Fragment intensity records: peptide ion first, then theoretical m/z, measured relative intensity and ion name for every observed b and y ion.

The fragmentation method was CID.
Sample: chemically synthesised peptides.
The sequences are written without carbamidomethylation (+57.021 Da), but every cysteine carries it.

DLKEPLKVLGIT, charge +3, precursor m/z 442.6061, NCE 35
- 229.118 ... 1% = b2+
- 357.213 ... 5% = b3+
- 486.256 ... 2% = b4+
- 518.824 ... 3% = b9++
- 547.334 ... 3% = b10++
- 603.876 ... 100% = b11++
- 696.393 ... 1% = b6+

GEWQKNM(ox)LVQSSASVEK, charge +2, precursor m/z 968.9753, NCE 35
- 373.151 ... 5% = b3+
- 375.224 ... 5% = y3+
- 462.256 ... 14% = y4+
- 501.209 ... 14% = b4+
- 533.293 ... 10% = y5+
- 620.325 ... 19% = y6+
- 629.304 ... 5% = b5+
- 707.357 ... 57% = y7+
- 718.874 ... 29% = y13++
- 743.347 ... 24% = b6+
- 782.904 ... 14% = y14++
- 835.416 ... 81% = y8+
- 875.943 ... 81% = y15++
- 890.383 ... 19% = b7+
- 895.923 ... 10% = b16++
- 934.484 ... 52% = y9+
- 940.465 ... 5% = y16++
- 1003.467 ... 19% = b8+
- 1047.568 ... 43% = y10+
- 1102.535 ... 57% = b9+
- 1194.604 ... 29% = y11+
- 1230.594 ... 24% = b10+
- 1308.646 ... 100% = y12+
- 1317.626 ... 14% = b11+
- 1404.658 ... 5% = b12+
- 1436.741 ... 29% = y13+
- 1475.695 ... 14% = b13+
- 1562.727 ... 10% = b14+
- 1661.795 ... 19% = b15+
- 1790.838 ... 5% = b16+

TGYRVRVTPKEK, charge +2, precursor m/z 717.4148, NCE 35
- 276.155 ... 2% = y2+
- 467.267 ... 3% = b8++
- 478.241 ... 6% = b4+
- 501.303 ... 10% = y4+
- 577.309 ... 4% = b5+
- 579.841 ... 72% = b10++
- 602.351 ... 2% = y5+
- 638.380 ... 3% = y10++
- 644.362 ... 100% = b11++
- 666.891 ... 4% = y11++
- 701.419 ... 9% = y6+
- 733.410 ... 3% = b6+
- 832.479 ... 3% = b7+
- 857.520 ... 2% = y7+
- 933.526 ... 5% = b8+
- 956.589 ... 9% = y8+
- 1030.579 ... 2% = b9+
- 1158.674 ... 3% = b10+
- 1287.717 ... 2% = b11+

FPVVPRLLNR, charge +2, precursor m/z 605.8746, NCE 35
- 175.119 ... 16% = y1+
- 245.128 ... 18% = b2+
- 289.162 ... 10% = y2+
- 336.219 ... 7% = y5++
- 344.197 ... 21% = b3+
- 384.746 ... 24% = y6++
- 402.246 ... 4% = y3+
- 405.255 ... 10% = b7++
- 434.280 ... 34% = y7++
- 443.265 ... 27% = b4+
- 461.797 ... 15% = b8++
- 483.814 ... 21% = y8++
- 515.330 ... 100% = y4+
- 532.340 ... 76% = y9++
- 540.318 ... 13% = b5+
- 671.431 ... 9% = y5+
- 696.419 ... 9% = b6+
- 768.484 ... 36% = y6+
- 867.552 ... 12% = y7+
- 922.587 ... 9% = b8+
- 966.621 ... 22% = y8+
- 1036.630 ... 43% = b9+
- 1063.673 ... 4% = y9+

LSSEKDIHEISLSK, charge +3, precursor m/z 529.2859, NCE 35
- 201.123 ... 4% = b2+
- 217.634 ... 2% = y4++
- 234.145 ... 3% = y2+
- 274.176 ... 3% = y5++
- 387.206 ... 2% = b7++
- 407.227 ... 12% = y7++
- 417.198 ... 2% = b4+
- 434.261 ... 7% = y4+
- 455.735 ... 7% = b8++
- 463.769 ... 100% = y8++
- 520.256 ... 34% = b9++
- 521.282 ... 21% = y9++
- 545.293 ... 2% = b5+
- 547.345 ... 7% = y5+
- 576.798 ... 5% = b10++
- 585.330 ... 7% = y10++
- 620.314 ... 2% = b11++
- 649.851 ... 3% = y11++
- 660.320 ... 50% = b6+
- 676.388 ... 21% = y6+
- 693.367 ... 32% = y12++
- 720.372 ... 6% = b13++
- 736.883 ... 19% = y13++
- 773.404 ... 3% = b7+
- 813.446 ... 2% = y7+
- 910.463 ... 2% = b8+

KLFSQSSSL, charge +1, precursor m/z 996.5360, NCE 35
- 389.255 ... 9% = b3+
- 476.287 ... 16% = b4+
- 521.257 ... 6% = y5+
- 604.345 ... 31% = b5+
- 608.289 ... 13% = y6+
- 691.377 ... 36% = b6+
- 755.357 ... 19% = y7+
- 778.409 ... 63% = b7+
- 865.441 ... 100% = b8+
- 868.441 ... 13% = y8+